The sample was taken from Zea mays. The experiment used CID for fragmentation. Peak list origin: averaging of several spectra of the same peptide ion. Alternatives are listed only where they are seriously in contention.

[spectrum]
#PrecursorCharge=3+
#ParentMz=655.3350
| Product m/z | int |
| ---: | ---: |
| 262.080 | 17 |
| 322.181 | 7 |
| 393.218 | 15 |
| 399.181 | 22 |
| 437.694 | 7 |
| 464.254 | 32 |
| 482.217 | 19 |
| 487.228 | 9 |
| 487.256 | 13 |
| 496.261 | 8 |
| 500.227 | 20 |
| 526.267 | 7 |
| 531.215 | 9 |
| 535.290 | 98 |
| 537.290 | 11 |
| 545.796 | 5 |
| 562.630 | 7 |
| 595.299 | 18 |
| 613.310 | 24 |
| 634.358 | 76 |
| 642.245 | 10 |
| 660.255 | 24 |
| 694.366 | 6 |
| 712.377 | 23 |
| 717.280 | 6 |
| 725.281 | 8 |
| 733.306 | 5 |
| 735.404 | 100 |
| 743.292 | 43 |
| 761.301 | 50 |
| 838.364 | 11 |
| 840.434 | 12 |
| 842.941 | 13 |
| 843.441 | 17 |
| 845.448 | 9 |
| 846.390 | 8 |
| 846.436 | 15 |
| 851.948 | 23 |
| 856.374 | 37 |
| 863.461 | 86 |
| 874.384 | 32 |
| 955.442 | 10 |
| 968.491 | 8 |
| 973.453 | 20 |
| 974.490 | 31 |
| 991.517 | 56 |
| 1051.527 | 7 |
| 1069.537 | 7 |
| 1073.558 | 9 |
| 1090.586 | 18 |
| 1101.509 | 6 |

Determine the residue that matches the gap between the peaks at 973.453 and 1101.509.
Spacing 128.056 -> glutamine (Q), residue mass 128.059.

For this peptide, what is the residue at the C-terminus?
R, that is, arginine.

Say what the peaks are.
322.181	y2
393.218	y3
464.254	y4
535.290	y5
634.358	y6
735.404	y7
863.461	y8
991.517	y9
496.261	y9^2
1090.586	y10
545.796	y10^2
851.948	y16^2
262.080	b2
531.215	b5
660.255	b6
761.301	b7
874.384	b8
973.453	b9
1101.509	b10
845.448	y8-H2O
846.436	y8-NH3
974.490	y9-NH3
487.256	y9-H2O^2
1073.558	y10-NH3
842.941	y16-H2O^2
843.441	y16-NH3^2
642.245	b6-H2O
743.292	b7-H2O
856.374	b8-H2O
955.442	b9-H2O
733.306	a7
846.390	a8
399.181	int. PTAE
500.227	int. PTAET
613.310	int. PTAETI

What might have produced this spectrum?
  TC[+57.0215]PTAETIVQQTVAAAFR, 99%